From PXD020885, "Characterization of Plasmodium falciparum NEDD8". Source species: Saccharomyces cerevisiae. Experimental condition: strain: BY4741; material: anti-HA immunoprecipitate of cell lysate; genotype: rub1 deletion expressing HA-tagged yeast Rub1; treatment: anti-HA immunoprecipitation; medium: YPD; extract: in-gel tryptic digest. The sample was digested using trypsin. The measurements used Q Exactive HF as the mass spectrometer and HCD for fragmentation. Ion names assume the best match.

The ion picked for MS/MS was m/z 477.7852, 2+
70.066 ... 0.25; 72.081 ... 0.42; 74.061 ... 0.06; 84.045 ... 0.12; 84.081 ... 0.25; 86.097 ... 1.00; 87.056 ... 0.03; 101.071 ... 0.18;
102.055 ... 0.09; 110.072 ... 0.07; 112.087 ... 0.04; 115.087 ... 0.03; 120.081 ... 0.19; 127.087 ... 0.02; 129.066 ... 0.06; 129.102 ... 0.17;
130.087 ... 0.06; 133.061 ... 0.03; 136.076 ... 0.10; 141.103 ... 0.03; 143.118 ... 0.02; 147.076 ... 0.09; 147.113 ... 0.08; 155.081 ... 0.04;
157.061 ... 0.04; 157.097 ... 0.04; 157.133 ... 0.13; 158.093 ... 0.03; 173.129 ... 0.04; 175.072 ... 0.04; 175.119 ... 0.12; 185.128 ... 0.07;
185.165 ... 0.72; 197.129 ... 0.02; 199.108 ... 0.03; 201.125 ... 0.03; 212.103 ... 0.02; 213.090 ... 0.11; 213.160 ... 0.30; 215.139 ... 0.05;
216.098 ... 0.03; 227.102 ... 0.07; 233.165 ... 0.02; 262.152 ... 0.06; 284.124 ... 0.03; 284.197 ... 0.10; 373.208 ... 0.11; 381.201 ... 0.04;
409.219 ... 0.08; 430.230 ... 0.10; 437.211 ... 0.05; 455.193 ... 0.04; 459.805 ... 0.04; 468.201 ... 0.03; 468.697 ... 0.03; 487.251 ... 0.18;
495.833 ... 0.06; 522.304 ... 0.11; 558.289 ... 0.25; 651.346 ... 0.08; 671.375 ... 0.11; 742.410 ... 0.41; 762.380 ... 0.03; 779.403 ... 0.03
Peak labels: 86.097 imm. L/I | 185.165 a2 | 72.081 imm. V | 742.410 y8 | 213.160 b2 | 70.066 imm. P | 558.289 y6 | 84.081 imm. K-NH3 | 101.071 int(AG-CO) | 487.251 y5 | 129.102 y1-H2O | 157.133 int(IA-CO) | 84.045 imm. E-H2O | 671.375 y7 | 373.208 y3 | 284.197 b3 | 430.230 y4 | 102.055 imm. E | 147.113 y1 | 185.128 int(IA) | 227.102 int(PE) | 130.087 y1-NH3 | 129.066 int(AG) | 155.081 int(GP) | 284.124 int(GPE) | 199.108 int(PE-CO) | 127.087 int(GP-CO) | 212.103 int(GGP)
First choice: VIAIAGGPEK (99%)
Chemical formula: C43H75N11O13
Precursor mass error: +1.3 ppm
Intensity explained: 73%
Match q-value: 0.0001
From protein: Uncharacterized membrane protein YML131W (YML131W, Q03102)
Organism: Saccharomyces cerevisiae
Precursor neutral mass: 953.556 Da
Stretches of unproven order: V1-I2, P8-E9